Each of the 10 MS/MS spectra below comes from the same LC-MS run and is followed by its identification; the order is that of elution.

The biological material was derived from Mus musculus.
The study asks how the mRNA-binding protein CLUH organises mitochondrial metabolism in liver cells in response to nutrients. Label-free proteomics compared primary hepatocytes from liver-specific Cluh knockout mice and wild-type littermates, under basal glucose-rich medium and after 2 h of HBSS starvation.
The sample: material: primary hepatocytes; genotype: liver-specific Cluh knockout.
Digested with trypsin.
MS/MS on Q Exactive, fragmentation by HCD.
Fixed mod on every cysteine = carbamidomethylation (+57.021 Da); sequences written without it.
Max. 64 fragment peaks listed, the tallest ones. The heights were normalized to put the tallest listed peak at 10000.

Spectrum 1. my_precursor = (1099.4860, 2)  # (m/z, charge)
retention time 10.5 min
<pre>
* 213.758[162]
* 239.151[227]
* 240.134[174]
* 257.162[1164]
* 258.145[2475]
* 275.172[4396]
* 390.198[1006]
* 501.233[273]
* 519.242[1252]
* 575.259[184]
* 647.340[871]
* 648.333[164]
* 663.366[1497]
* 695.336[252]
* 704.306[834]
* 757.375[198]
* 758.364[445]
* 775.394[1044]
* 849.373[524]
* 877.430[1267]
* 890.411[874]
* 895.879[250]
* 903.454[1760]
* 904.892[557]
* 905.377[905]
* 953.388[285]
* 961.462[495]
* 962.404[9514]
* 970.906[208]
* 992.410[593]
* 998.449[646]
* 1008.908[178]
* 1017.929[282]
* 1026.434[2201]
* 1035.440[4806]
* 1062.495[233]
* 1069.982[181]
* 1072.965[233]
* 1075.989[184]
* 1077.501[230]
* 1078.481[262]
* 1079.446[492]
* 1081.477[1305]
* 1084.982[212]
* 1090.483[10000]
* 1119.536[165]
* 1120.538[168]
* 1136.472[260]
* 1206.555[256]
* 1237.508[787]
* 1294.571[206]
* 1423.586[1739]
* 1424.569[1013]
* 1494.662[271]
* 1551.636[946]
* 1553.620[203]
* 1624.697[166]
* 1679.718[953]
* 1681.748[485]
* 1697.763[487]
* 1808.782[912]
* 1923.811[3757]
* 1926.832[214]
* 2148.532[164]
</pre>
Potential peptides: {"MASEREGSGSSGTGEQKEDQK": "99%"}
Assignments:
ion	m/z
y2-H2O	257.162
y2-NH3	258.145
y2	275.172
y3	390.198
y4-H2O	501.233
y4	519.242
b5	575.259
y5	647.340
b6	704.306
y6-H2O	757.375
y6-NH3	758.364
y6	775.394
y17 2+	890.411
b18-H2O 2+	895.879
b18 2+	904.892
b9	905.377
b19-H2O 2+	953.388
y8	961.462
b19 2+	962.404
b10	992.410
y19 2+	998.449
b20-NH3 2+	1017.929
b20 2+	1026.434
y9	1062.495
b11	1079.446
p-H2O 2+	1090.483
y10	1119.536
y10 iso1	1120.538
b12	1136.472
y11	1206.555
b13	1237.508
b15	1423.586
y15	1494.662
b16	1551.636
b17	1679.718
b18	1808.782
b19	1923.811

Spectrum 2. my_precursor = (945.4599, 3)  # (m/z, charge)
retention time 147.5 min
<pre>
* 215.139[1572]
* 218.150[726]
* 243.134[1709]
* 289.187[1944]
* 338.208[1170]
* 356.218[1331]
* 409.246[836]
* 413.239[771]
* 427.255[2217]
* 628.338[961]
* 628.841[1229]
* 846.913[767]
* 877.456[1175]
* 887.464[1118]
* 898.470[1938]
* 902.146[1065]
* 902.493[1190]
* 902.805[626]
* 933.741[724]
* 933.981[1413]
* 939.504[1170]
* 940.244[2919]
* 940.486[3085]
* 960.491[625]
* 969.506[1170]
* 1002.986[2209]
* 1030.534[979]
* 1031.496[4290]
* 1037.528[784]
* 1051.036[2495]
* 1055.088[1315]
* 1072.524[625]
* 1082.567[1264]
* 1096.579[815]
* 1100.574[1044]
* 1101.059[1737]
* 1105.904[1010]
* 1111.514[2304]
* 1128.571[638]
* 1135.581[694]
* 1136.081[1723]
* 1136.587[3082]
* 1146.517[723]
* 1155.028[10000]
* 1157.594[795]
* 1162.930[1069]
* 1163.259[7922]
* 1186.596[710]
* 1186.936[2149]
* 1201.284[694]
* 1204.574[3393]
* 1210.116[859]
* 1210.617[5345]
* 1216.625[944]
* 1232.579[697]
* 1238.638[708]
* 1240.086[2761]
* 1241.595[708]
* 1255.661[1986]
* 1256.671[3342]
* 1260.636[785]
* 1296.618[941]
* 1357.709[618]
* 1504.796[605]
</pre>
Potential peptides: {"EIIAVSCGPSQCQETIRTALAMGADR": "90%"}
Assignments:
ion	m/z
a2	215.139
b2	243.134
b3-H2O	338.208
b3	356.218
b4-H2O	409.246
b4	427.255
y15 2+	846.913
y18 2+	1002.986
y19 2+	1031.496
y20 2+	1111.514
y21-NH3 2+	1146.517
y21 2+	1155.028
y22 2+	1204.574
y23 2+	1240.086
y24 2+	1296.618

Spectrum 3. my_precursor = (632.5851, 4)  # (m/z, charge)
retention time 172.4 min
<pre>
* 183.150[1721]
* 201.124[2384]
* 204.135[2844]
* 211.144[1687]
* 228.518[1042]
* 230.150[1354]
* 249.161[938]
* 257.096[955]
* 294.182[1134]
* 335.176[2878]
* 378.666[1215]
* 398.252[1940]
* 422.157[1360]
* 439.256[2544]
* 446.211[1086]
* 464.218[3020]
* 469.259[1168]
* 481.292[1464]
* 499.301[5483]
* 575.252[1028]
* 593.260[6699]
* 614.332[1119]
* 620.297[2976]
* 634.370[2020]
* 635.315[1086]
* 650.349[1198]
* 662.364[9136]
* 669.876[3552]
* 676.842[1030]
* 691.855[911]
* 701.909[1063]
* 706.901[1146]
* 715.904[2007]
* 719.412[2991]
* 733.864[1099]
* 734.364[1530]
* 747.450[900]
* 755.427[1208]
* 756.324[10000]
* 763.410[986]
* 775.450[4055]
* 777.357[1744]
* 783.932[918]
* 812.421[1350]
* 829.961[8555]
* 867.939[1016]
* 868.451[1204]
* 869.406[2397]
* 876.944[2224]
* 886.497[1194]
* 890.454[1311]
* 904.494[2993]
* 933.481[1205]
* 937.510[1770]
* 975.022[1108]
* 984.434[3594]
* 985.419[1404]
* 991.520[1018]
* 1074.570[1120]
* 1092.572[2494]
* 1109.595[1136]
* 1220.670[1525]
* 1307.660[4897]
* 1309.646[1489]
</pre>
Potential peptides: {"RIQTYLESTKPIIDLYEEMGK": "99%"}
Assignments:
ion	m/z
int(PI-CO)	183.150
y2	204.135
int(PI)	211.144
int(TK)	230.150
y3	335.176
y6 2+	378.666
b3	398.252
int(YEE)	422.157
int(PIID)	439.256
y4-H2O	446.211
y4	464.218
b4-H2O	481.292
b4	499.301
y5-H2O	575.252
y5	593.260
a5	634.370
b11-H2O 2+	650.349
b5	662.364
b12-H2O 2+	706.901
b12 2+	715.904
a6	747.450
y6	756.324
b6	775.450
y14 2+	812.421
b14 2+	829.961
y15-H2O 2+	867.939
y7	869.406
y15 2+	876.944
b15 2+	886.497
b7	904.494
y16 2+	933.481
y8	984.434
b8	991.520
b9-H2O	1074.570
b9	1092.572
b10	1220.670
y11	1307.660

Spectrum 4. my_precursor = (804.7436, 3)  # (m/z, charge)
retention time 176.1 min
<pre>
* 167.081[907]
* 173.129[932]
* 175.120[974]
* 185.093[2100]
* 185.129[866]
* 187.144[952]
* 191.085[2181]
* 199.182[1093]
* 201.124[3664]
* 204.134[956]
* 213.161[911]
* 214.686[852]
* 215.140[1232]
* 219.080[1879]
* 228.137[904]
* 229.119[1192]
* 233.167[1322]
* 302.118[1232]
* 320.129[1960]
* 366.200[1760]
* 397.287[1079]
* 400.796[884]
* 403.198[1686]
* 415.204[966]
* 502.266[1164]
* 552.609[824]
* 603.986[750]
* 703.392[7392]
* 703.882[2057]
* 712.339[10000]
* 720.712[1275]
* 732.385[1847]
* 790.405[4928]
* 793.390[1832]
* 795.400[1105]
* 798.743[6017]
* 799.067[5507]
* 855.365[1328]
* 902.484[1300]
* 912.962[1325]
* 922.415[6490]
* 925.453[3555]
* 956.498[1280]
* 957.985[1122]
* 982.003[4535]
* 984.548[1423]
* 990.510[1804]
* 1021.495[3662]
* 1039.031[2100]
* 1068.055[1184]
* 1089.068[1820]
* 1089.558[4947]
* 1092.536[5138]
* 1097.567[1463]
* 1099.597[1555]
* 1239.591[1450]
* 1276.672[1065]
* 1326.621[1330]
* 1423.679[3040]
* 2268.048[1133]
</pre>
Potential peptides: {"SMTLLNTMDRILYESQRQGR": "90%"}
Assignments:
ion	m/z
y1	175.120
a2	191.085
b2	219.080
b3-H2O	302.118
b3	320.129
y6 2+	366.200
b4-H2O	415.204
y11 2+	703.392
p-H2O 3+	798.743
p-NH3 3+	799.067
y15-NH3 2+	925.453
y16-NH3 2+	982.003
y16 2+	990.510
y18-NH3 2+	1089.068
y18 2+	1097.567

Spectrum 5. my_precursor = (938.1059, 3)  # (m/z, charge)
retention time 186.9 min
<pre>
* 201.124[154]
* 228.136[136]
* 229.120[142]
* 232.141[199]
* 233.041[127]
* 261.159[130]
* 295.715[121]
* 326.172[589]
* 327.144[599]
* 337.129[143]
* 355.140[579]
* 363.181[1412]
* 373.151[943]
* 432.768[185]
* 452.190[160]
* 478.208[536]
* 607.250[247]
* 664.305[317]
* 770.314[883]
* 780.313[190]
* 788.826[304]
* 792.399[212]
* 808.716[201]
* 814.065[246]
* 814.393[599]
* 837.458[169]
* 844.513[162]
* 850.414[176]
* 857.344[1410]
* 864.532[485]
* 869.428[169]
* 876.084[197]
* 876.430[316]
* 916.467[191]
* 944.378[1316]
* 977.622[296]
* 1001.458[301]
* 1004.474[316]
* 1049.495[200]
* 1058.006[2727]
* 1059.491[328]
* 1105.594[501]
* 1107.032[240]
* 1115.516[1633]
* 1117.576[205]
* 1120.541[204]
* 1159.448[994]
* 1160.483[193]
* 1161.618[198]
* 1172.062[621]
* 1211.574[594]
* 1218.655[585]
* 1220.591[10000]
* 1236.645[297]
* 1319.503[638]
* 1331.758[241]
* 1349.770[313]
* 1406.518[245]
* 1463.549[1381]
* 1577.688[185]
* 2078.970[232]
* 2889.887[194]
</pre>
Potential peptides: {"EGWPLDIRVGLIGSCTNSSYEDMGR": "99%"}
Assignments:
ion	m/z
int(LD-CO)	201.124
int(LD)	229.120
y2	232.141
int(PLD)	326.172
b3-H2O	355.140
y3	363.181
b3	373.151
b4-H2O	452.190
y4	478.208
y5	607.250
y6	770.314
y14-NH3 2+	780.313
y14 2+	788.826
y7	857.344
b16-NH3 2+	869.428
y23 3+	876.084
y8	944.378
y18 2+	1001.458
y19-NH3 2+	1049.495
y19 2+	1058.006
b10-H2O	1105.594
y20 2+	1115.516
y21 2+	1172.062
y22-H2O 2+	1211.574
b11-H2O	1218.655
y22 2+	1220.591
y11	1319.503
b12-H2O	1331.758
b12	1349.770
y12	1406.518
y13	1463.549

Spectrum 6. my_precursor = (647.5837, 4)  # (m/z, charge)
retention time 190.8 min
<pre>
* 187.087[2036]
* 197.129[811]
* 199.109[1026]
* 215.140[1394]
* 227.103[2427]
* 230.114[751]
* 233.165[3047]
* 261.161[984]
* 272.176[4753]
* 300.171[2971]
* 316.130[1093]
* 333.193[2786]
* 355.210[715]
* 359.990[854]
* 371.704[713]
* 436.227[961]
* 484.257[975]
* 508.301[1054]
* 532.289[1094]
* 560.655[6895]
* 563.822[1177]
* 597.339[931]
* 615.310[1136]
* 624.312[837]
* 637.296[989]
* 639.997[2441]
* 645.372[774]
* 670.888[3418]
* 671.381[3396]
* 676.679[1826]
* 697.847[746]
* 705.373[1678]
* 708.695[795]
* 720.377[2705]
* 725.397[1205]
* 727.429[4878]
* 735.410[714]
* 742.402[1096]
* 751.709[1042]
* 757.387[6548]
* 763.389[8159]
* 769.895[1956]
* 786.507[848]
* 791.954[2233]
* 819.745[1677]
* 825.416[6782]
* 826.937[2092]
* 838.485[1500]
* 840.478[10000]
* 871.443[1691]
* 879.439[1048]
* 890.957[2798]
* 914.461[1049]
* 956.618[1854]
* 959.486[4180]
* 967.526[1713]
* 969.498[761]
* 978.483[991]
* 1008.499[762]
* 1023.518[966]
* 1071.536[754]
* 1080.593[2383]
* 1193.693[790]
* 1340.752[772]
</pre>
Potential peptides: {"LWELQHEIEMYRQSVIAQWK": "99%"}
Assignments:
ion	m/z
a2	272.176
b2	300.171
y2	333.193
y4	532.289
y15 3+	639.997
y5	645.372
y11 2+	705.373
y17 3+	720.377
y18 3+	763.389
y12 2+	769.895
y19 3+	825.416
y14 2+	890.957
y15 2+	959.486
y16 2+	1023.518
y17-NH3 2+	1071.536

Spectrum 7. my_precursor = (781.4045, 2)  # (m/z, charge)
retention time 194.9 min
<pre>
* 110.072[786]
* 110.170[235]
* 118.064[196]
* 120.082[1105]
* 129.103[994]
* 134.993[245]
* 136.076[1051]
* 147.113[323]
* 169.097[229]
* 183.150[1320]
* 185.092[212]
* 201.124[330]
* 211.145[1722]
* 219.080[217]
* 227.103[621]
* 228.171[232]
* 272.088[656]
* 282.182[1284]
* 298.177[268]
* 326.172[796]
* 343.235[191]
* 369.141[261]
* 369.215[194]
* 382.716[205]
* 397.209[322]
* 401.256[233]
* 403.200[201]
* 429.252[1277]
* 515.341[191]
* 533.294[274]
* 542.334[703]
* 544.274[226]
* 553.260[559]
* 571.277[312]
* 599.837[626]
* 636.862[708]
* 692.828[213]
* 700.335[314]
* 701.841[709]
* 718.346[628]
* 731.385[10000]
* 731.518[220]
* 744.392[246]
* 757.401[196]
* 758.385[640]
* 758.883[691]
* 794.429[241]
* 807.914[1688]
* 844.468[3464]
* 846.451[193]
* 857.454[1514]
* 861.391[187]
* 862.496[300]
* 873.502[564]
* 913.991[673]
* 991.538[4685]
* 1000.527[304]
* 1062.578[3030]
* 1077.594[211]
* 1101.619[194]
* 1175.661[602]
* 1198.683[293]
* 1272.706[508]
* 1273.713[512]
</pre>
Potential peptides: {"DSSPLAFIPFSAGPR": "90%"}
Assignments:
ion	m/z
imm F	120.082
int(PL-CO)	183.150
int(SP)	185.092
int(PL)	211.145
b3-H2O	272.088
int(PLA)	282.182
int(SPL)	298.177
b4-H2O	369.141
int(SPLA)	369.215
int(PFSA)	403.200
int(PLAF)	429.252
int(PLAFI)	542.334
b6-H2O	553.260
b6	571.277
y12 2+	636.862
b7-H2O	700.335
b7	718.346
y7	731.385
y8	844.468
y9	991.538
y10	1062.578
y11	1175.661
y12	1272.706
y12 iso1	1273.713

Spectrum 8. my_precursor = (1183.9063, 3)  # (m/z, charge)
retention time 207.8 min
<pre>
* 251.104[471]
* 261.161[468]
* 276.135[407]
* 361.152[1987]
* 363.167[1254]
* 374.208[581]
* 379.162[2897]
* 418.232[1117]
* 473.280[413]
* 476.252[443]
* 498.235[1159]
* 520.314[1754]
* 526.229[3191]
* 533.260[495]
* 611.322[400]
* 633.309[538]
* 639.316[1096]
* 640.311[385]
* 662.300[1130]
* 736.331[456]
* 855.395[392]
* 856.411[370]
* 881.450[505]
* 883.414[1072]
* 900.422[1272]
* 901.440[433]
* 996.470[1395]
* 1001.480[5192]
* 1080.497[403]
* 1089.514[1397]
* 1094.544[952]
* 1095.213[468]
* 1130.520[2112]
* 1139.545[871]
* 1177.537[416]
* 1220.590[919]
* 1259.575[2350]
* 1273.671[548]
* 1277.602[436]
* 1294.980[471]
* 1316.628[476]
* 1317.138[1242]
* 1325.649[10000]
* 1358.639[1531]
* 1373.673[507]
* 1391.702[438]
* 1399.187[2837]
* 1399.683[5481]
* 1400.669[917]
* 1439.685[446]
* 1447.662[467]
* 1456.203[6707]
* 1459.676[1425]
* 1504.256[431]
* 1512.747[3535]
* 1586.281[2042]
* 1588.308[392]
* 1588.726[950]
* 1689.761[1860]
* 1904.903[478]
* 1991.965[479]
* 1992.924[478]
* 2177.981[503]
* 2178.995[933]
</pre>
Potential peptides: {"YSQFINFPIYVWSSKTETVEEPLEEDEAAK": "99%"}
Assignments:
ion	m/z
b2	251.104
int(FI)	261.161
int(QF)	276.135
b3-H2O	361.152
int(SQF)	363.167
int(PIY)	374.208
b3	379.162
y4	418.232
int(PIYV)	473.280
int(SQFI)	476.252
a4	498.235
b4	526.229
y5	533.260
a5	611.322
b5	639.316
y6	662.300
b6-NH3	736.331
b7-NH3	883.414
b7	900.422
y18 2+	996.470
y9	1001.480
y19-H2O 2+	1080.497
y19 2+	1089.514
y10	1130.520
y21 2+	1220.590
y11	1259.575
y23-H2O 2+	1316.628
y23-NH3 2+	1317.138
y23 2+	1325.649
y12	1358.639
y24 2+	1399.187
y24 2+ iso1	1399.683
y25 2+	1456.203
y13	1459.676
y26 2+	1512.747
y27 2+	1586.281
y14	1588.726
y15	1689.761
y17	1904.903
y18	1991.965

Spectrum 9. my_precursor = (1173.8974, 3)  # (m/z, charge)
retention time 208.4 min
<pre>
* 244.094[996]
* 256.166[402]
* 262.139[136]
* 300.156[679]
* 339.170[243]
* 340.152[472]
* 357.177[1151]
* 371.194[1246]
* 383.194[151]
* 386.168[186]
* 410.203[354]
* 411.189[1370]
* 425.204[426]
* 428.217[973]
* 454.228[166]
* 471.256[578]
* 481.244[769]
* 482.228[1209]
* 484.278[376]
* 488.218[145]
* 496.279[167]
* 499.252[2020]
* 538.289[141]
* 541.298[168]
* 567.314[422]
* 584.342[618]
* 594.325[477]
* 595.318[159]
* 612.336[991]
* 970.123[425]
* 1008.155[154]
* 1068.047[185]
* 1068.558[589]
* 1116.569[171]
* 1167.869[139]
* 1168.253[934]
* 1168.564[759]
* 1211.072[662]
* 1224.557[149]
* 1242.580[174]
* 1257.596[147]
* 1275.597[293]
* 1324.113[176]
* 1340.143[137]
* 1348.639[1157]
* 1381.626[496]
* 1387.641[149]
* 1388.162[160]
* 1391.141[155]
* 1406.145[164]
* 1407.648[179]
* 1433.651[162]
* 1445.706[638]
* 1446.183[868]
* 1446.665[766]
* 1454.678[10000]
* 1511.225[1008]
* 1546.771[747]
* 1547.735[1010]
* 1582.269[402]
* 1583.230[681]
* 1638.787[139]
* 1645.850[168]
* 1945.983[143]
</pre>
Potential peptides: {"QDLAAIPDFQSGAMENWGLTTYRESSLLYDK": "90%"}
Assignments:
ion	m/z
b2	244.094
int(LAA)	256.166
y2	262.139
int(DLA)	300.156
b3-H2O	339.170
b3-NH3	340.152
b3	357.177
int(DLAA)	371.194
b4-H2O	410.203
b4-NH3	411.189
y3	425.204
b4	428.217
a5	471.256
b5-H2O	481.244
b5-NH3	482.228
int(PDFQ)	488.218
b5	499.252
y4	538.289
a6	584.342
b6-H2O	594.325
b6-NH3	595.318
b6	612.336
b11-H2O	1168.564
y21 2+	1211.072
y23-NH3 2+	1340.143
y23 2+	1348.639
y24 2+	1406.145
y25-NH3 2+	1446.183
y25 2+	1454.678
y26 2+	1511.225
y28 2+	1582.269
y29 2+	1638.787
y14	1645.850
y16	1945.983

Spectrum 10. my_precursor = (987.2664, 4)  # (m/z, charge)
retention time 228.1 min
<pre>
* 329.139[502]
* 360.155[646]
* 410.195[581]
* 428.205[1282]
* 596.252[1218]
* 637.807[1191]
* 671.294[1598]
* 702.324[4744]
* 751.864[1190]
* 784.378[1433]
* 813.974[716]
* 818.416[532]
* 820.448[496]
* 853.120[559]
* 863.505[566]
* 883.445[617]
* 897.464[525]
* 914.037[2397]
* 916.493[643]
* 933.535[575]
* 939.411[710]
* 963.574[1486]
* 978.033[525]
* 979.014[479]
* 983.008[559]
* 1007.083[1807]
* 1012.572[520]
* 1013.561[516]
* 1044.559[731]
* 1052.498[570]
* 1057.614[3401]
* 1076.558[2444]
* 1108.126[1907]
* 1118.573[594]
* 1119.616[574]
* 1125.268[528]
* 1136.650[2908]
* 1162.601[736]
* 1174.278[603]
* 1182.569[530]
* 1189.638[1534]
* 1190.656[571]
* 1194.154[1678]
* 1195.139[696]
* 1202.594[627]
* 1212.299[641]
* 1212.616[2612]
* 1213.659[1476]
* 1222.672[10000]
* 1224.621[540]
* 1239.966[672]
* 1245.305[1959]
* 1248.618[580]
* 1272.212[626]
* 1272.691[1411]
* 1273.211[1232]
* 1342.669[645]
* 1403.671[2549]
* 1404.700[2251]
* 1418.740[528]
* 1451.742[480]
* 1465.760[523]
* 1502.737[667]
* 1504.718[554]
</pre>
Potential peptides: {"VLVDM[+15.9949]SRVQDDEVGDGTTSVTVLAAELLREAESLIAK": "90%"}
Assignments:
ion	m/z
b11 2+	637.807
b12 2+	702.324
b13 2+	751.864
y15 2+	813.974
y16 2+	863.505
y17 2+	914.037
b8	916.493
y18 2+	963.574
p-NH3 4+	983.008
y19 2+	1007.083
b9	1044.559
y20 2+	1057.614
y21 2+	1108.126
y22 2+	1136.650
y23 2+	1194.154
y34 3+	1212.299
y24-H2O 2+	1213.659
y24 2+	1222.672
y35 3+	1245.305
y25 2+	1272.212
b12	1403.671
y28 2+	1451.742
b28 2+	1465.760
b13	1502.737